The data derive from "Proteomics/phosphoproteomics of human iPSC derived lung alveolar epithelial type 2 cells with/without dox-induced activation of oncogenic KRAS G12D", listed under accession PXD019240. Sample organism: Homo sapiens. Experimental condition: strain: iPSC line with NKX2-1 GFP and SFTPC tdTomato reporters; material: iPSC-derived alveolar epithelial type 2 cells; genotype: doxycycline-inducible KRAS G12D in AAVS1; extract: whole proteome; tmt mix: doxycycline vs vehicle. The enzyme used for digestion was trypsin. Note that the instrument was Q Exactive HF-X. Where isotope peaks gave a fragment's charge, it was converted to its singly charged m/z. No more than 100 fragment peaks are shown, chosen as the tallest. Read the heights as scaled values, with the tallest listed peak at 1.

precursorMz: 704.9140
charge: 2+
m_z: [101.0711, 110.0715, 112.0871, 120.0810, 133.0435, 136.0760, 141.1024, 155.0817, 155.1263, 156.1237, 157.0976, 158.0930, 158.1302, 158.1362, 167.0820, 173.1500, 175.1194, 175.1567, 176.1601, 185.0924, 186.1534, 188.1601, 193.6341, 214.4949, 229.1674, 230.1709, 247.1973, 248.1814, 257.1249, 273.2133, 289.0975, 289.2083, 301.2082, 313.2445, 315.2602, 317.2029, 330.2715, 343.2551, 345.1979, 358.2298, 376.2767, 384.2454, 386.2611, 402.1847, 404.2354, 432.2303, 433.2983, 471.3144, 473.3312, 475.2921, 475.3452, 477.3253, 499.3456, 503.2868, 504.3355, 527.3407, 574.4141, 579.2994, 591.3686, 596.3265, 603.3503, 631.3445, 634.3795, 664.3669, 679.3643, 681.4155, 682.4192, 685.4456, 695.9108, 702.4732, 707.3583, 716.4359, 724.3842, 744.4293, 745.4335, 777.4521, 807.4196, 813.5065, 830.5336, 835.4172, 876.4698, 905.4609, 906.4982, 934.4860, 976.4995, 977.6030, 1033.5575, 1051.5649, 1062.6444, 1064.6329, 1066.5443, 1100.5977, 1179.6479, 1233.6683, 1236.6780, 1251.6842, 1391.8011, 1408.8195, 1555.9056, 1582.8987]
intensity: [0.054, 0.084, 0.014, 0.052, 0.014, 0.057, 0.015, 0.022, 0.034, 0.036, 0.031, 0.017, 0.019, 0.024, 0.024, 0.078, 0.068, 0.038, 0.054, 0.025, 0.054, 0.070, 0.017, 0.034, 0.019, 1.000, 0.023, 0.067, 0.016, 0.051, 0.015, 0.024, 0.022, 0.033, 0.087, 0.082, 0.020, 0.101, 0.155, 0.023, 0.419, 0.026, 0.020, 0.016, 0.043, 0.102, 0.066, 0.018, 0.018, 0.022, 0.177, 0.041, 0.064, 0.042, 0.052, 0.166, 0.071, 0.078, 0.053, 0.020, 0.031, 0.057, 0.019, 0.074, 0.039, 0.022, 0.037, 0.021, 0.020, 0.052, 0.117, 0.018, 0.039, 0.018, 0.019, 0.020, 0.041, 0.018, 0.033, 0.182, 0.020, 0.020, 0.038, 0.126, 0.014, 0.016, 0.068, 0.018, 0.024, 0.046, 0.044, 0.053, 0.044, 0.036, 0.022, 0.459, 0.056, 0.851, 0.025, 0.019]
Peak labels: {"376.2767": "y_1 +K(tmt)", "475.3452": "y_2 +V", "574.4141": "y_3 +V", "702.4732": "y_4 +Q", "830.5336": "y_5 +Q", "977.6030": "y_6 +F", "1064.6329": "y_7 +S", "345.1979": "b_1 +(tmt)-D", "432.2303": "b_2 +S", "579.2994": "b_3 +F", "707.3583": "b_4 +Q", "835.4172": "b_5 +Q", "934.4860": "b_6 +V", "1033.5575": "b_7 +V", "685.4456": "y_4-NH3", "813.5065": "y_5-NH3", "317.2029": "a_1", "404.2354": "a_2", "679.3643": "a_4", "807.4196": "a_5", "695.9108": "p-H2O(2+)", "1408.8195": "p", "101.0711": "immonium Q", "120.0810": "immonium F", "230.1709": "intact tag"}
Possible identities:
  (tmt)-DSFQQVVK(tmt) | high
Modifications: a TMT 6/10/11-plex tag on the N-terminus and a TMT 6/10/11-plex tag on K8; Calculated monoisotopic mass: 1407.8128 Da; Intensity explained: 55%; Backbone bonds with an ion: 7 of 7; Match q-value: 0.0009; Protein match: Aryl hydrocarbon receptor nuclear translocator (ARNT, P27540); Position in protein: 410-417; Taxon: Homo sapiens; Measured neutral mass: 1407.813 Da